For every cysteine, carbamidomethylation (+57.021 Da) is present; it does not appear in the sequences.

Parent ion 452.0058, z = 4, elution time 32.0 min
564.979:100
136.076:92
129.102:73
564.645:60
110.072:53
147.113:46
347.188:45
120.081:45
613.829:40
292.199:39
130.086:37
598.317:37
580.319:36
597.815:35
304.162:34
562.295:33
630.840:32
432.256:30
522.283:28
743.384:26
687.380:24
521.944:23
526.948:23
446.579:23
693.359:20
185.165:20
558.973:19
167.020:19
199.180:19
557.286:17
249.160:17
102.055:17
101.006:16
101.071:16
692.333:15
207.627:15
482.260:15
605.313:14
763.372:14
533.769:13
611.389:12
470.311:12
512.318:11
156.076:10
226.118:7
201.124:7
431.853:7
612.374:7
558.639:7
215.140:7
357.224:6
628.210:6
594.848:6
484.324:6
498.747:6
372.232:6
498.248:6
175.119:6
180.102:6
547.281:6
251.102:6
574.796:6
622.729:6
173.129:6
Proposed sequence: LLREVAGTRVYDERK (confidence 99%)
Modifications: none; Chemical formula: C78H133N25O24; Precursor mass error: -0.8 ppm; Intensity explained: 50%; Cleavages seen: 8 of 14; From protein: Structural maintenance of chromosomes protein 3 (SMC3, Q9UQE7); Residues: 158-172; Measured neutral mass: 1803.994 Da; Order not shown by the fragments: R3-E4, G7-Y11, E13-R14
Explained peaks:
mz,ion
102.055,imm E
129.102,y1-H2O
130.086,y1-NH3
136.076,imm Y
147.113,y1
199.180,a2
207.627,y3-H2O^2+
357.224,internal TRV
432.256,y3
484.324,a4
512.318,b4
526.948,y13^3+
547.281,y4
562.295,y9^2+
564.645,y14^3+
564.979,y14^3+ iso1
597.815,y10^2+
598.317,y10^2+ iso1
611.389,b5
687.380,b12^2+
692.333,y5-H2O
743.384,b13-NH3^2+

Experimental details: The origin of the sample is Homo sapiens. Sample conditions: method: Q Exactive, LC-MS/MS. Enzyme: trypsin. Peptides were fragmented with HCD.